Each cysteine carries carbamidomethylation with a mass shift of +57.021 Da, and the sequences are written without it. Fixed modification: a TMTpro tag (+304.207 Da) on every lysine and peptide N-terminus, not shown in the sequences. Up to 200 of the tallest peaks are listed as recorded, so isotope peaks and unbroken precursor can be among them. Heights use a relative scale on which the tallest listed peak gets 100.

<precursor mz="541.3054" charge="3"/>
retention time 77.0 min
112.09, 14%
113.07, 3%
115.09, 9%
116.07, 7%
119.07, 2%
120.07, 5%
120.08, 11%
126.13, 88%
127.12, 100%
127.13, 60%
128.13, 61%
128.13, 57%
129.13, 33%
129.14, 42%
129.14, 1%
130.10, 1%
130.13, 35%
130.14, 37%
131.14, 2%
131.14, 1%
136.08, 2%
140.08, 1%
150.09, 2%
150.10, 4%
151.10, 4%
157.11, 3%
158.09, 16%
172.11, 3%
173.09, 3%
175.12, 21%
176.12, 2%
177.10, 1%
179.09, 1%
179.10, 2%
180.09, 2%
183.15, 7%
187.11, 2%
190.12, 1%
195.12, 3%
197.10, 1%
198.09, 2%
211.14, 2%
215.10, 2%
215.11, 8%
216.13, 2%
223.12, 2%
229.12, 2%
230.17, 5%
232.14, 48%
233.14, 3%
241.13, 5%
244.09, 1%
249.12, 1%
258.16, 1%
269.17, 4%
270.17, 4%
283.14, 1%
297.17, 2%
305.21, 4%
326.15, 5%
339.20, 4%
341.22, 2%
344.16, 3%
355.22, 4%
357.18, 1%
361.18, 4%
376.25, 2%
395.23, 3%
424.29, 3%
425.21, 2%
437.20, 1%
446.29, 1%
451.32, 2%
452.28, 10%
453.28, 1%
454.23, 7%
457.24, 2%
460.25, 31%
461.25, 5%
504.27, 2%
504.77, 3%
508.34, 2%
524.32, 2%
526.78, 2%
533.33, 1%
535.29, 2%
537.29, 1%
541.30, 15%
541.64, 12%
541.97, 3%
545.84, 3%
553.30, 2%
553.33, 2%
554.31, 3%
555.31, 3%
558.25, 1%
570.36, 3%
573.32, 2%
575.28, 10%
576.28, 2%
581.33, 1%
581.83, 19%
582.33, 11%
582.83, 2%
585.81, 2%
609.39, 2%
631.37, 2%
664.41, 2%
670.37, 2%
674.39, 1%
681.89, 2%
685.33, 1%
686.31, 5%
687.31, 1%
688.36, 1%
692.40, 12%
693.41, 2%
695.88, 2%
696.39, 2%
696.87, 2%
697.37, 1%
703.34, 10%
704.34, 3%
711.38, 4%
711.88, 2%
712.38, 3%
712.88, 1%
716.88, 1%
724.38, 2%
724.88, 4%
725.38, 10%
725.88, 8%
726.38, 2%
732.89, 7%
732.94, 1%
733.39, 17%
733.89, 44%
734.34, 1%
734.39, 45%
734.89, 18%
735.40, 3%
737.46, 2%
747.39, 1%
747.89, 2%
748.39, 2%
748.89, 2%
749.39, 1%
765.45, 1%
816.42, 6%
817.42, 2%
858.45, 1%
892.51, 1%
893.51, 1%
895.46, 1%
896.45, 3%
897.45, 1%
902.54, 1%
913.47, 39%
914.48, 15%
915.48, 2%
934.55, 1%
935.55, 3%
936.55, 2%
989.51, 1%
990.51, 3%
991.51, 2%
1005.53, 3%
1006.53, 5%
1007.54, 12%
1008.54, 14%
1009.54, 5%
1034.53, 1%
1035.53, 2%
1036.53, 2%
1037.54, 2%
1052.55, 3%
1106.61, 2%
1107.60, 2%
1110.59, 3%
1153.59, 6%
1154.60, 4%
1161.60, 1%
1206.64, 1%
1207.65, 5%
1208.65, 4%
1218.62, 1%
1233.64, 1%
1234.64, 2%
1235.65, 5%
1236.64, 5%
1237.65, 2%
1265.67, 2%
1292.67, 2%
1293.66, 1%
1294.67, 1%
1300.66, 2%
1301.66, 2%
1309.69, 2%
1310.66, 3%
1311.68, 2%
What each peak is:
| m/z | ion |
|---|---|
| 112.09 | immonium R-NH3 |
| 120.08 | immonium F |
| 126.13 | reporter ion |
| 127.12 | reporter ion |
| 127.13 | reporter ion |
| 128.13 | reporter ion |
| 128.13 | reporter ion |
| 129.13 | reporter ion |
| 129.14 | reporter ion |
| 129.14 | reporter ion |
| 130.13 | reporter ion |
| 130.14 | reporter ion |
| 131.14 | reporter ion |
| 131.14 | reporter ion |
| 157.11 | y1-H2O |
| 158.09 | y1-NH3 |
| 175.12 | y1 |
| 176.12 | y1 isotope |
| 183.15 | internal PL-CO |
| 187.11 | internal DV-CO |
| 211.14 | internal PL |
| 215.10 | internal DV |
| 215.11 | y2-NH3 |
| 229.12 | internal VE |
| 232.14 | y2 |
| 233.14 | y2 isotope |
| 244.09 | internal QD |
| 258.16 | internal TR |
| 305.21 | cleaved tag |
| 339.20 | internal PLQ |
| 344.16 | y3-NH3 |
| 355.22 | b3^2 |
| 357.18 | internal LQD |
| 361.18 | y3 |
| 395.23 | b4-NH3^2 |
| 424.29 | a1 |
| 452.28 | b1 |
| 453.28 | b1 isotope |
| 454.23 | internal PLQD |
| 457.24 | y8^2 |
| 460.25 | y4 |
| 461.25 | y4 isotope |
| 524.32 | b6^2 |
| 526.78 | y9-NH3^2 |
| 535.29 | y9^2 |
| 541.30 | precursor^3 |
| 541.64 | precursor^3 isotope |
| 541.97 | precursor^3 2nd isotope |
| 553.30 | internal PLQDV |
| 553.33 | b2 |
| 558.25 | y5-NH3 |
| 573.32 | b7-NH3^2 |
| 575.28 | y5 |
| 576.28 | y5 isotope |
| 581.83 | b7^2 |
| 582.33 | b7^2 isotope |
| 582.83 | b7^2 2nd isotope |
| 585.81 | y10^2 |
| 631.37 | b8^2 |
| 685.33 | y6-H2O |
| 686.31 | y6-NH3 |
| 687.31 | y6-NH3 isotope |
| 692.40 | b3-NH3 |
| 693.41 | b3-NH3 isotope |
| 695.88 | b9^2 |
| 696.39 | b9^2 isotope |
| 703.34 | y6 |
| 704.34 | y6 isotope |
| 816.42 | y7 |
| 817.42 | y7 isotope |
| 895.46 | y8-H2O |
| 896.45 | y8-NH3 |
| 897.45 | y8-NH3 isotope |
| 902.54 | b5-NH3 |
| 913.47 | y8 |
| 914.48 | y8 isotope |
| 915.48 | y8 2nd isotope |
| 1052.55 | y9-NH3 |
| 1153.59 | y10-NH3 |
| 1154.60 | y10-NH3 isotope |
Sequences that fit:
1. FTRPLQDVEGR - 99%
Theoretical neutral mass: 1620.8908 Da | Precursor error: +2.2 ppm | Backbone bonds with an ion: 10 of 10 | Taxon: Homo sapiens | Neutral mass: 1620.894 Da

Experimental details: Species sampled: Homo sapiens. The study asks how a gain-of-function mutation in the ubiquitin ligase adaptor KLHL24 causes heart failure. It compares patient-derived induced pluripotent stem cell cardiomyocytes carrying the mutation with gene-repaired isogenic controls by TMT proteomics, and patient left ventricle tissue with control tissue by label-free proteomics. Digestion: trypsin. The peptide ions were fragmented by HCD; the mass spectrometer was Orbitrap Exploris 480.